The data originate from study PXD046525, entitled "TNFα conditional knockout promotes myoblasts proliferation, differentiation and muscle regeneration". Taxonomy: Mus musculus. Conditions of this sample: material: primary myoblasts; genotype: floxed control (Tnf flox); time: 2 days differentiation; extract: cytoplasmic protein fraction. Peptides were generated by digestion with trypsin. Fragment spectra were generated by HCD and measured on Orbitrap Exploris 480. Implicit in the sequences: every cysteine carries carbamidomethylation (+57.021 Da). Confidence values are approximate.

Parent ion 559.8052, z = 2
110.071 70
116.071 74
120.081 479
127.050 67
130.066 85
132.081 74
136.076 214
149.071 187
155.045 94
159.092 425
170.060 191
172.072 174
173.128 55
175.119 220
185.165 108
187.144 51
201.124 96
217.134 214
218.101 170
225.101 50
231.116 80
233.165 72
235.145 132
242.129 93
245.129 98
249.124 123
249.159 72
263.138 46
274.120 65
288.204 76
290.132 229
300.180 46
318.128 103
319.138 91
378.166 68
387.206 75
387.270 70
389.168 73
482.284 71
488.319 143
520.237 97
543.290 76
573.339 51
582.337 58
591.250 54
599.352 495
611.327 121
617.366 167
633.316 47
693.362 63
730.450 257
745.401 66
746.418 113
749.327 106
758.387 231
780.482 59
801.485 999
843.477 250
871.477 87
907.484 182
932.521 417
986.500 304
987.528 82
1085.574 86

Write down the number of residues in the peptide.
The peptide has 9 residues.

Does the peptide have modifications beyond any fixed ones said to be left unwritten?
The answer is no.

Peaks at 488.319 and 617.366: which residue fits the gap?
Observed difference: 129.047. Matching residue: glutamate (E). Residue mass: 129.043.

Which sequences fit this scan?
WMALESILR, very strong

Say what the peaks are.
{"imm(W)": 159.09, "y1": 175.12, "y2": 288.20, "a2": 290.13, "y5-18^2": 300.18, "b2": 318.13, "b3": 389.17, "y4": 488.32, "y5-18": 599.35, "y5": 617.37, "y6": 730.45, "y7": 801.49, "y8": 932.52}
Likely also present: GNFIYVDIFEGHLR (3+, m/z 560.62): b2 172.07, b3 319.14, y4 482.28, y5 611.33, y7 871.48, y9 1085.57